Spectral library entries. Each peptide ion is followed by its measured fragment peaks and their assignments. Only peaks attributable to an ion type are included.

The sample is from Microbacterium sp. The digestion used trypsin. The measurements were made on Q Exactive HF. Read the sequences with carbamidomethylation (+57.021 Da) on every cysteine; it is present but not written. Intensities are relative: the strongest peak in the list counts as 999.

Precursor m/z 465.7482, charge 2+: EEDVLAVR
72.0815,"203" (imm(V))
84.0449,"59" (imm(E-H2O))
86.0970,"999" (imm(L/I))
88.0400,"24" (imm(D))
102.0551,"40" (a1)
157.1333,"61" (int(LA-CO))
158.0924,"23" (y1-NH3)
175.1192,"126" (y1)
185.1286,"38" (int(LA))
213.1601,"13" (int(VL))
231.0980,"57" (a2)
241.0822,"60" (b2-H2O)
257.1614,"23" (y2-NH3)
274.1875,"39" (y2)
345.2242,"134" (y3)
356.1083,"77" (b3-H2O)
458.3091,"201" (y4)
557.3785,"39" (y5)
672.4028,"71" (y6)
Posterior probability: 99%

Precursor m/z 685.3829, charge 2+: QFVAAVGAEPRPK
120.0810,"229" (imm(F))
248.1392,"720" (a2)
276.1358,"274" (b2)
358.1784,"233" (b3-NH3)
375.2036,"281" (b3)
429.2152,"641" (b4-NH3)
497.3195,"344" (y4)
500.2493,"218" (b5-NH3)
754.4238,"971" (y7)
853.4923,"941" (y8)
924.5233,"347" (y9)
995.5589,"999" (y10)
1094.6294,"656" (y11)
Posterior probability: 99%